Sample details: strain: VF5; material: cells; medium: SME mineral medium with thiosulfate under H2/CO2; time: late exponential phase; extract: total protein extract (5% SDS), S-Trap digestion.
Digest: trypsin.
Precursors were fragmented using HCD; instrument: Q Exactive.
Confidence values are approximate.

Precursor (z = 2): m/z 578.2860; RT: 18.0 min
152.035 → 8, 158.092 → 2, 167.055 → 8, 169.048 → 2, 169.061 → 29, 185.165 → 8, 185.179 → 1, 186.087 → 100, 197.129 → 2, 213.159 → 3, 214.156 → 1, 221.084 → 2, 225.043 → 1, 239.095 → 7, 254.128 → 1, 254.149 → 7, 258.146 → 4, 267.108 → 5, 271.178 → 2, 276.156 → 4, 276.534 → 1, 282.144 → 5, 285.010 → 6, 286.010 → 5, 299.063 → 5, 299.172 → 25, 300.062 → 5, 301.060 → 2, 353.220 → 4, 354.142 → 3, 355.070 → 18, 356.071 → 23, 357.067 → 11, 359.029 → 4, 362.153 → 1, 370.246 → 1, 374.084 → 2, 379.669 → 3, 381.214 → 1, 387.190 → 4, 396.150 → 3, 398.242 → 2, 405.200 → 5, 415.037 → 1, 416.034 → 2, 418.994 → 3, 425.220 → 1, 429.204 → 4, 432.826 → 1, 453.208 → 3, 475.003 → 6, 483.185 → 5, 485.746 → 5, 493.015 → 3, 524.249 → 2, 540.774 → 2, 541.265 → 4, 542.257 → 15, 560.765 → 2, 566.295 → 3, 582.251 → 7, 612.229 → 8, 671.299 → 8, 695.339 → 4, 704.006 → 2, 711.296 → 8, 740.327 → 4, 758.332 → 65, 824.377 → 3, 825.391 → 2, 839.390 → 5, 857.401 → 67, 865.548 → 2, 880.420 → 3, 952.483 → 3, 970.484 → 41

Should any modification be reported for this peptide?
No modification to report.

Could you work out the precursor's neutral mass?
Multiplying (m/z − 1.00728) by 2 gives a neutral mass of 1154.557 Da.

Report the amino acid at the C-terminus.
Lysine, symbol K.

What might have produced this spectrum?
1. GQIVSEHEEK [0.99]

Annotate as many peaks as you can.
  158.092 a2
  169.061 b2-NH3
  185.165 int(IV-CO)
  186.087 b2
  213.159 int(IV)
  258.146 y2-H2O
  267.108 int(EH)
  271.178 a3
  276.156 y2
  282.144 b3-NH3
  299.172 b3
  354.142 int(SEH)
  370.246 a4
  379.669 y6++
  381.214 b4-NH3
  387.190 y3-H2O
  396.150 int(EHE)
  398.242 b4
  405.200 y3
  429.204 y7++
  453.208 int(VSEH)
  483.185 int(SEHE)
  485.746 y8++
  524.249 y4-H2O
  540.774 y9-H2O++
  541.265 y9-NH3++
  542.257 y4
  671.299 y5
  740.327 y6-H2O
  758.332 y6
  839.390 y7-H2O
  857.401 y7
  880.420 b8
  952.483 y8-H2O
  970.484 y8

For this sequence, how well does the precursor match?
The error is +0.6 ppm relative to the theoretical m/z of 578.2857.